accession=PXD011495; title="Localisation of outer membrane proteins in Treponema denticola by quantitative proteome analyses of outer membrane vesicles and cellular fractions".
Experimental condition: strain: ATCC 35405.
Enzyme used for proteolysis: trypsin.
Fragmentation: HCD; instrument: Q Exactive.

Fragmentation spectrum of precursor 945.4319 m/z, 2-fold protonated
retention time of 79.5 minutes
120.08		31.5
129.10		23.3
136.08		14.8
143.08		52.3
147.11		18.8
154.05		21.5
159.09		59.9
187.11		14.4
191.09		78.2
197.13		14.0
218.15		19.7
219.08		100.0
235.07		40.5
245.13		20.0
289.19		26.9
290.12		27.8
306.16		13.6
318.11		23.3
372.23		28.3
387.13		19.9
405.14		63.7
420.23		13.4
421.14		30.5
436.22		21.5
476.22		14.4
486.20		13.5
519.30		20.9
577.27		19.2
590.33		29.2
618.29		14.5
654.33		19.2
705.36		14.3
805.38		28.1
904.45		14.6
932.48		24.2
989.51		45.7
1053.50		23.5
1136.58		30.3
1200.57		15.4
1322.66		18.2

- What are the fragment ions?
  147.11 y1 +K, 218.15 y2 +A, 289.19 y3 +A, 436.22 y4 +M[+15.9949], 654.33 y6 +AF, 1053.50 y11, 1200.57 y12 +F, 219.08 b2 +SM, 290.12 b3 +A, 405.14 b4 +D, 129.10 y1-18, 372.23 y4-64, 519.30 y5-64, 590.33 y6-64, 705.36 y7-64, 932.48 y10-64, 989.51 y11-64, 1136.58 y12-64, 1322.66 y13-64, 387.13 b4-18, 486.20 b5-18, 191.09 a2, 143.08 internal AA, 318.11 internal MAD, 120.08 Imm-F, 159.09 Imm-W

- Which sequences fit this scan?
  SMADVWFGGGLDAFM[+15.9949]AAK [near certain, 99%]

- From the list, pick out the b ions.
  b2, b3 and b4.

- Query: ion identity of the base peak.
  m/z 219.08 is labelled b2, which refers to the first 2 residues (SM), charge 1+.

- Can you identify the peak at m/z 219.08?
  m/z 219.08 represents b2, namely the first 2 residues (SM), charge 1+.

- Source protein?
  ABC transporter, periplasmic substrate-binding protein (TDE_0386, Q73QQ7), residues 79 to 96.